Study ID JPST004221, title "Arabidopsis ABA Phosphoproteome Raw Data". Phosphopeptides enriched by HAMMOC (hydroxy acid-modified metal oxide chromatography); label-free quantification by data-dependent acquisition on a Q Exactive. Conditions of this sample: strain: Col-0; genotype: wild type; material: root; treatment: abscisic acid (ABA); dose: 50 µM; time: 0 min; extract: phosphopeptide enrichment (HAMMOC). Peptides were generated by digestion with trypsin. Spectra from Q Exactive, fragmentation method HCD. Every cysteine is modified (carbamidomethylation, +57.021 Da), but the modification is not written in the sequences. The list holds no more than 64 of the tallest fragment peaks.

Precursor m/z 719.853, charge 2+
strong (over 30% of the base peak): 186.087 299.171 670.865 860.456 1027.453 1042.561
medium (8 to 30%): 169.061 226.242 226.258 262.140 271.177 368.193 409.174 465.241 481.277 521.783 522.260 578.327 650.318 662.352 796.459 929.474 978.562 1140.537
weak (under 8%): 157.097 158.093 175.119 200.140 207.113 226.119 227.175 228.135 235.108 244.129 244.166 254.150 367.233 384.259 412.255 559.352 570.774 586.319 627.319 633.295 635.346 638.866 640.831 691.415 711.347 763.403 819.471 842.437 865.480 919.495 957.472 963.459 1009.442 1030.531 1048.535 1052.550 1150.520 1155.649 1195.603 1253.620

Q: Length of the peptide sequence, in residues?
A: The peptide is 12 residues long.

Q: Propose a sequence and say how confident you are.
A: ANILS[Phospho]PIQLM[Oxidation]DK
Match confidence: 99%

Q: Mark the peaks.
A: a2 at 158.093; b2-NH3 at 169.061; b2 at 186.087; int NI-CO at 200.140; int IL at 227.175; int NI at 228.135; y2-H2O at 244.129; y2 at 262.140; a3 at 271.177; b3 at 299.171; a4 at 384.259; y3 at 409.174; b4 at 412.255; y8-H3PO4²⁺ at 465.241; b5-H3PO4 at 481.277; y9-H3PO4²⁺ at 521.783; y4 at 522.260; y9²⁺ at 570.774; b6-H3PO4 at 578.327; y5-CH4SO at 586.319; y10²⁺ at 627.319; y5-NH3 at 633.295; y11-H3PO4²⁺ at 635.346; y5 at 650.318; precursor-H3PO4²⁺ at 670.865; b7-H3PO4 at 691.415; precursor-NH3²⁺ at 711.347; y6 at 763.403; y7-CH4SO at 796.459; b8-H3PO4 at 819.471; y7-H2O at 842.437; y7 at 860.456; y8-H3PO4 at 929.474; y8-CH4SO at 963.459; y8-H2O at 1009.442; y8 at 1027.453; b9 at 1030.531; y9-H3PO4 at 1042.561; y9 at 1140.537; y10-H3PO4 at 1155.649; y10 at 1253.620

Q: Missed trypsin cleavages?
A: Count: 0.

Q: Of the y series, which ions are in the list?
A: y2, y3, y4, y5, y6, y7, y8, y9 and y10.

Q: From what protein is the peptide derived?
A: AP-4 complex subunit sigma (At2g19790, O82201), residues 130 to 141; it is shared, with other genes numbering 1.

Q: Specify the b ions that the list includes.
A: b2, b3, b4 and b9.